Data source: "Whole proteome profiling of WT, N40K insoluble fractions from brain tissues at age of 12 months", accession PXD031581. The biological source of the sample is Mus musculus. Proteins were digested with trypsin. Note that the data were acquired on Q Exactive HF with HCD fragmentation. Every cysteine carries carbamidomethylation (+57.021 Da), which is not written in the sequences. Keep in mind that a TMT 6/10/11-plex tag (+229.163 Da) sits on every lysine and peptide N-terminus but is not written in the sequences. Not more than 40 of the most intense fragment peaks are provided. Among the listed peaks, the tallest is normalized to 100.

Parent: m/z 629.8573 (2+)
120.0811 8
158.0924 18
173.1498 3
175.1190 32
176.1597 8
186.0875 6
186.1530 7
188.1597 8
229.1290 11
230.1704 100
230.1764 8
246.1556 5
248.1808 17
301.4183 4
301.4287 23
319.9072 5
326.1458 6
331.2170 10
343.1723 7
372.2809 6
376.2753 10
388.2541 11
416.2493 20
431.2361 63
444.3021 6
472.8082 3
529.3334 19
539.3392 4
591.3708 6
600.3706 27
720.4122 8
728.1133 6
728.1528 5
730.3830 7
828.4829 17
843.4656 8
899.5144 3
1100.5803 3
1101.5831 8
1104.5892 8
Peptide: WLAIDANAR
Est. probability: 0.99
Mods: only the fixed ones
Elemental formula: C54[13C]4H92N15[15N]O15
Theoretical neutral mass: 1257.7033 Da
Error: -2.6 ppm
Share of listed intensity explained: 66%
Bonds covered: 7 of 8
Source protein: Importin subunit beta-1 (Kpnb1, P70168)
Protein positions: 80-88
Taxon: Mus musculus
Measured neutral mass: 1257.700 Da
Order not fixed by the main ion series: I4-D5
Ions assigned: 175.1190 is y1, 246.1556 is y2, 431.2361 is y4, 730.3830 is y7, 843.4656 is y8, 416.2493 is b1, 529.3334 is b2, 600.3706 is b3, 828.4829 is b5, 899.5144 is b6, 158.0924 is y1-NH3, 229.1290 is y2-NH3, 343.1723 is y3-NH3, 388.2541 is a1, 186.0875 is AN internal, 230.1704 is tag ion